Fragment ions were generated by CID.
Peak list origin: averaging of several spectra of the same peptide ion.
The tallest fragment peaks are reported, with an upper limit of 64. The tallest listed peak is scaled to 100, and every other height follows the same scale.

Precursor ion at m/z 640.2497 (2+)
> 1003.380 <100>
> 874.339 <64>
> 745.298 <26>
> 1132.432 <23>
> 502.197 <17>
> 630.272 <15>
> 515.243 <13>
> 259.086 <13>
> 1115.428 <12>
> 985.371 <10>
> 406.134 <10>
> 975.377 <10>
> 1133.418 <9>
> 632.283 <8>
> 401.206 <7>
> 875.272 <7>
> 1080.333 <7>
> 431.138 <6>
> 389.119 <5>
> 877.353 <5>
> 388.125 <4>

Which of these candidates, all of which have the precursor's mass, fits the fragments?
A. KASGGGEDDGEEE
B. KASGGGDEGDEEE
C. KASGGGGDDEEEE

C
For the b and y ions, the match counts are 7 for A, 7 for B and 10 for C.

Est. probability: 0.99
Fragment annotation: y2-H2O at 259.086, y3-H2O at 388.125, b5 at 401.206, y3 at 406.134, b11++ at 502.197, b7 at 515.243, b8 at 630.272, b9 at 745.298, b10 at 874.339, a11 at 975.377, b11-H2O at 985.371, b11 at 1003.380, y11 at 1080.333, b12 at 1132.432, b12 isotope at 1133.418